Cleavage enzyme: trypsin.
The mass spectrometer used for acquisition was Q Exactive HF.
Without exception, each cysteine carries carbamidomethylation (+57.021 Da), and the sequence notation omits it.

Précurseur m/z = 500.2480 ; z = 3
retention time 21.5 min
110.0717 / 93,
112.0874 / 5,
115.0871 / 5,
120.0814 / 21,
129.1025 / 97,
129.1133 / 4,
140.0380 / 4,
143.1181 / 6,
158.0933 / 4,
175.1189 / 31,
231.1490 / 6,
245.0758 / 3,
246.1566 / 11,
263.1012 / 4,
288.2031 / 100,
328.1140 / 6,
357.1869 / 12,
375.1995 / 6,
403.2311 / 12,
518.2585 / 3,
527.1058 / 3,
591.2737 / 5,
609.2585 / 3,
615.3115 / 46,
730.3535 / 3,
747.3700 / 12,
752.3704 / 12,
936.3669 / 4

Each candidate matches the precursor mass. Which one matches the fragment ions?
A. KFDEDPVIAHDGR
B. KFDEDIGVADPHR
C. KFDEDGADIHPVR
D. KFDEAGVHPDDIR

Candidate D. Count of matched b and y ions: 1 for A, 1 for B, 1 for C and 8 for D.

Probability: 0.99
Annotated peaks: 110.0717 imm(H); 112.0874 imm(R-NH3); 120.0814 imm(F); 129.1133 imm(R); 158.0933 y1-NH3; 175.1189 y1; 245.0758 int(DE); 263.1012 int(FD); 288.2031 y2; 328.1140 int(PDD); 403.2311 y3; 518.2585 y4; 591.2737 b5; 615.3115 y5; 747.3700 b7; 752.3704 y6